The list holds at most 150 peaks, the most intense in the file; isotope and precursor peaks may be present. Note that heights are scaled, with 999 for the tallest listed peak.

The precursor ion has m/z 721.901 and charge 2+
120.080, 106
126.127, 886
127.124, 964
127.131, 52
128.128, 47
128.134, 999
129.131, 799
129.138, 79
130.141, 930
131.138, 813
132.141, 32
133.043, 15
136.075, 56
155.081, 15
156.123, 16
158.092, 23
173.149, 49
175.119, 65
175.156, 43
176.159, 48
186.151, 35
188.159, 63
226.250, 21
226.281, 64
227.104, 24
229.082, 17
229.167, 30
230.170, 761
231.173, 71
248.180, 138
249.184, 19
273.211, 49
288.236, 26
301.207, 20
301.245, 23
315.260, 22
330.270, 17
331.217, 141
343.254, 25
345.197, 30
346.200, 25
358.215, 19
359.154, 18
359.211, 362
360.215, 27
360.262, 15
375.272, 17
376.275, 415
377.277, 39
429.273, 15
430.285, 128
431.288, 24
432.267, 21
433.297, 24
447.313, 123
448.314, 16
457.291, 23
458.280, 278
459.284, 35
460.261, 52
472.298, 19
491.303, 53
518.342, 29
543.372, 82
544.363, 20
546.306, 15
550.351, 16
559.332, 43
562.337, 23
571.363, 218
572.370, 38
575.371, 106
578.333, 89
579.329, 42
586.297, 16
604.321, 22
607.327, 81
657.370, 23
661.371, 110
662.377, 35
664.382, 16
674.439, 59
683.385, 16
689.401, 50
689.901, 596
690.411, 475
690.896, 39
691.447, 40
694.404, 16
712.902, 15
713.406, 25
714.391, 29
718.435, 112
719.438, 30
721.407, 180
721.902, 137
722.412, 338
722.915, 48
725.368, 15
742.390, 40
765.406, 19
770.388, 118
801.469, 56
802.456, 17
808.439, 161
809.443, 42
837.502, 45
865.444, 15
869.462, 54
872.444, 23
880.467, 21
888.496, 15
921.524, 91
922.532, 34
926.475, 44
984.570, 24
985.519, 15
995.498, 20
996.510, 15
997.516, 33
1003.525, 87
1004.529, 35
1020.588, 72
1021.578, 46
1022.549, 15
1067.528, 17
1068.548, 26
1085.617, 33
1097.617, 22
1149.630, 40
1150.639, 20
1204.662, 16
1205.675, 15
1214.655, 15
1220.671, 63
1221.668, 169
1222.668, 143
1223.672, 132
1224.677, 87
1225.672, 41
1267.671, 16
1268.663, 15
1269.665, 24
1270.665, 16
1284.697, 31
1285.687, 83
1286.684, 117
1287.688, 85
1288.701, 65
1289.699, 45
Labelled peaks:
376.275,y1
491.303,y2
578.333,y3
725.368,y4
872.444,y5
985.519,y6
359.211,b1
458.280,b2
571.363,b3
718.435,b4
1067.528,b7
661.371,y4-CH4SO
808.439,y5-CH4SO
921.524,y6-CH4SO
1020.588,y7-CH4SO
801.469,b5-CH4SO
888.496,b6-CH4SO
1003.525,b7-CH4SO
331.217,a1
430.285,a2
543.372,a3
689.901,precursor-CH4SO 2+
712.902,precursor-H2O 2+
721.902,precursor 2+
120.080,F immonium
230.170,whole tag
126.127,reporter
127.124,reporter
127.131,reporter
128.128,reporter
128.134,reporter
129.131,reporter
129.138,reporter
130.141,reporter
131.138,reporter
132.141,reporter M+1
231.173,whole tag M+1
360.215,b1 M+1
377.277,y1 M+1
431.288,a2 M+1
459.284,b2 M+1
572.370,b3 M+1
662.377,y4-CH4SO M+1
713.406,precursor-H2O 2+ M+1
719.438,b4 M+1
809.443,y5-CH4SO M+1
922.532,y6-CH4SO M+1
1004.529,b7-CH4SO M+1
Candidate sequences: {"(tmt)-EVIFM(ox)SDK(tmt)": "high, 99%"}
Formula: C59[13C]8H109N11[15N]2O19S | Calculated mass: 1441.7892 Da | Explained intensity: 67% | Bond coverage: 7 of 7 | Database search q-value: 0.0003 | Observed mass: 1441.787 Da | Residues whose order the peaks leave open: none

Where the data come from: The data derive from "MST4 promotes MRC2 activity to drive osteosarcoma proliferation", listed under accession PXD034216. This one is from Homo sapiens. Sample details: strain: SaOS-2; material: osteosarcoma cells; tmt mix: MST4 overexpression and empty vector control, three replicates each. The protease here was trypsin. The peptide ions were fragmented by HCD; the mass spectrometer was Orbitrap Fusion.